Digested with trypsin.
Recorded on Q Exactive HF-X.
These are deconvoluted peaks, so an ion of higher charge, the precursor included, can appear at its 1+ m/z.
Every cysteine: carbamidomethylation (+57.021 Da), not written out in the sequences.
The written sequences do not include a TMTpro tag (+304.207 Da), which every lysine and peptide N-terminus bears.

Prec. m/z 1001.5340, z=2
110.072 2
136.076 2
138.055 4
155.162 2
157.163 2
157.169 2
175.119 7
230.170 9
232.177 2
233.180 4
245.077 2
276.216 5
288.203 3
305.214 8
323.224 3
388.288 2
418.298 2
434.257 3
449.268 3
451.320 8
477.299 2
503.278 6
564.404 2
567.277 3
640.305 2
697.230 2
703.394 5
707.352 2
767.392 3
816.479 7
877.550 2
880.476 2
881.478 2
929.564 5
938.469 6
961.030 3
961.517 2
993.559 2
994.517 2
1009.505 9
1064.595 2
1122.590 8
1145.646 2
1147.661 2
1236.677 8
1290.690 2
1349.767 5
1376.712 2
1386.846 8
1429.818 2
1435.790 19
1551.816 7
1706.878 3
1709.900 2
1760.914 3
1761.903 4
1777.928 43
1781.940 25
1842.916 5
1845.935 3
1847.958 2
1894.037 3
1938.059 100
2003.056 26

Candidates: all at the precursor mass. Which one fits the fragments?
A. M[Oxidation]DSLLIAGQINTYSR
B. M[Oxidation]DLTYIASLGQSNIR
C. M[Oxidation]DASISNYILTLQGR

A fits best.

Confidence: confident
Peaks accounted for: 136.076 imm. Y | 175.119 y1 | 305.214 whole tag | 503.278 b2-CH4SO | 567.277 b2 | 640.305 y5 | 703.394 b4-CH4SO | 767.392 b4 | 816.479 b5-CH4SO | 880.476 b5 | 881.478 b5 13C | 929.564 b6-CH4SO | 938.469 y8 | 993.559 b6 | 1009.505 y9 | 1064.595 b7 | 1122.590 y10 | 1435.790 y13